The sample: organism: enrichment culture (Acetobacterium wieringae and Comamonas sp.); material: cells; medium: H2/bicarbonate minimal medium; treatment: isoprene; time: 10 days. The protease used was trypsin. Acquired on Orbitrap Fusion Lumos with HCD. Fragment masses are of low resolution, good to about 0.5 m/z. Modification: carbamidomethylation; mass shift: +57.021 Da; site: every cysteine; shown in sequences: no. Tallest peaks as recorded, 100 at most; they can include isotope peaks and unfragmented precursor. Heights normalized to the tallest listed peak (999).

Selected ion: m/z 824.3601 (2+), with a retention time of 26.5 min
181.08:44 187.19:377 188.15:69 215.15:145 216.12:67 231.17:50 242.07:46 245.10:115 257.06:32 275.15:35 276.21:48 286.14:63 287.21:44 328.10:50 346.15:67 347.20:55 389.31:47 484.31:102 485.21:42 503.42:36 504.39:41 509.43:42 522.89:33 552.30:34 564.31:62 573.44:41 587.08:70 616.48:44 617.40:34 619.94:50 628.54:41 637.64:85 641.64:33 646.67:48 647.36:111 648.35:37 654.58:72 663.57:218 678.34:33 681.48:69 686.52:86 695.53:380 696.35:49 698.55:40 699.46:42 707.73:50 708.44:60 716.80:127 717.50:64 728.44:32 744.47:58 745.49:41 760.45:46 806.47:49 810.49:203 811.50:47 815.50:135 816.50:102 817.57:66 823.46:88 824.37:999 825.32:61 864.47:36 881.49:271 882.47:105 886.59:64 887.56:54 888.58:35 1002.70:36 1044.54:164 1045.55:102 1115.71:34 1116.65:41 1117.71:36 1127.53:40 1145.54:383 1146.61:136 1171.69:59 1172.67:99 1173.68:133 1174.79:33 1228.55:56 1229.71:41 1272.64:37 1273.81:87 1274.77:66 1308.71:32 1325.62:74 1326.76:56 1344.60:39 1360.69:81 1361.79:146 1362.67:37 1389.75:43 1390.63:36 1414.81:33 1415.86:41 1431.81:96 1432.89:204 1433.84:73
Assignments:
m/z 276.21: y2
m/z 347.20: y3
m/z 484.31: y4
m/z 647.36: y5
m/z 810.49: y6
m/z 881.49: y7
m/z 1044.54: y8
m/z 522.89: y8^2+
m/z 1145.54: y9
m/z 573.44: y9^2+
m/z 1389.75: y11
m/z 695.53: y11^2+
m/z 864.47: y7-NH3
m/z 1127.53: y9-H2O
m/z 231.17: a2
m/z 328.10: a3
m/z 815.50: precursor-H2O^2+
m/z 648.35: y5 iso1
m/z 811.50: y6 iso1
m/z 882.47: y7 iso1
m/z 1045.55: y8 iso1
m/z 1146.61: y9 iso1
m/z 1390.63: y11 iso1
Peptide candidates:
  EEPM[Oxidation]TYAYYHATR 99%
Modifications: oxidation on M4 | Chemical formula: C73H102N18O24S | Error: +1.3 ppm | Explained intensity: 30% | Bonds covered: 9 of 12 | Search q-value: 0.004 | Observed mass: 1646.706 Da | Stretches of unproven order: P3-M4, T12-R13